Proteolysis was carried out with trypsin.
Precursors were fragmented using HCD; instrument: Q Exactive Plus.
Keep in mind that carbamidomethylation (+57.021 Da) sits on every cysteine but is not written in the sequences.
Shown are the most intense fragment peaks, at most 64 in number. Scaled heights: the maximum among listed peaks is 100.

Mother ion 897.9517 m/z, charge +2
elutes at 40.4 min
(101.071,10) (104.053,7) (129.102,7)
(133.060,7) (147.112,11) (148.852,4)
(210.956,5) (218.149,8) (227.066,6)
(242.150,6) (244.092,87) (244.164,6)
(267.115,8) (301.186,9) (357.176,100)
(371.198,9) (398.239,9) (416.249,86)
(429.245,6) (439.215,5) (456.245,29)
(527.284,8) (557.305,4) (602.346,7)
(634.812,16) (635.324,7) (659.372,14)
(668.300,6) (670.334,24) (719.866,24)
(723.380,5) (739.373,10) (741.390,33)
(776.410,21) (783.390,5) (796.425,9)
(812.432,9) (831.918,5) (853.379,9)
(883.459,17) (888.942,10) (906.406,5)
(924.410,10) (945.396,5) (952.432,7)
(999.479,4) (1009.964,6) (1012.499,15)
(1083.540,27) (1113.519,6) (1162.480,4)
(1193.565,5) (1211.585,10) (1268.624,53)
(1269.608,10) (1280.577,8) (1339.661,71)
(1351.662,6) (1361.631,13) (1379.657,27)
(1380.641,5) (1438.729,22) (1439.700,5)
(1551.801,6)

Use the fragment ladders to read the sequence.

The uncharged mass of the precursor at m/z 897.9517 (2+) is 1793.889 Da.

The y ladder begins at 19.018 (water plus a proton) and is read from the C-terminus:
y1 147.112: +128.094 = K
y2 218.149: +71.037 = A
y4 416.249: +198.100 = a gap that fits P + T (order open)
y? 602.346: +186.097 = a gap that fits W, or S + V (order open)
y? 659.372: +57.026 = G
y? 796.425: +137.053 = H
y? 883.459: +87.034 = S
y? 1012.499: +129.040 = E
y? 1083.540: +71.041 = A
y? 1211.585: +128.045 = Q
y? 1268.624: +57.039 = G
y? 1339.661: +71.037 = A
y? 1438.729: +99.068 = V
y? 1551.801: +113.072 = L/I
End of the y ladder to MH+: 243.10 = a gap that fits D + Q, or E + N, or G + W (order open)

b fragments, read from the N-terminus, starting with one proton (1.007):
b2 244.092: +243.085 = a gap that fits D + Q, or E + N, or G + W (order open)
b3 357.176: +113.084 = L/I
b4 456.245: +99.069 = V
b5 527.284: +71.039 = A
b? 783.390: +256.106 = tentatively Q + Q
b? 999.479: +216.089 = a gap that fits D + T, or E + S (order open)
b? 1193.565: +194.086 = a gap that fits G + H, or P + P (order open)
b? 1280.577: +87.012 = S
b? 1379.657: +99.080 = V

Combined: <gap 243.085>LVAGQAESHGSV<gap 198.100>AK. These steps give only the mass of each gap. Mass does not tell L from I, so L stands for either.

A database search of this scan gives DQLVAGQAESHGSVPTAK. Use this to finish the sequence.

243.085 = DQ (calculated 243.086)
198.100 = PT (calculated 198.100)
Calculated mass 1793.891 Da; observed 1793.889 Da.

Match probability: 0.99
Explained peaks:
y1: 147.112
y2: 218.149
y4: 416.249
y6: 602.346
y7: 659.372
y8: 796.425
y9: 883.459
y10: 1012.499
y11: 1083.540
y12: 1211.585
y13: 1268.624
y13^2: 634.812
y14: 1339.661
y14^2: 670.334
y15: 1438.729
y15^2: 719.866
y16: 1551.801
y16^2: 776.410
b2: 244.092
b3: 357.176
b4: 456.245
b5: 527.284
b8: 783.390
b10: 999.479
b12: 1193.565
b13: 1280.577
b14: 1379.657
y1-H2O: 129.102
y3-H2O: 301.186
y4-H2O: 398.239
y17-NH3^2: 831.918
b2-NH3: 227.066
b4-NH3: 439.215
b14-H2O: 1361.631
a14: 1351.662
precursor-H2O^2: 888.942
int QL: 242.150
imm Q: 101.071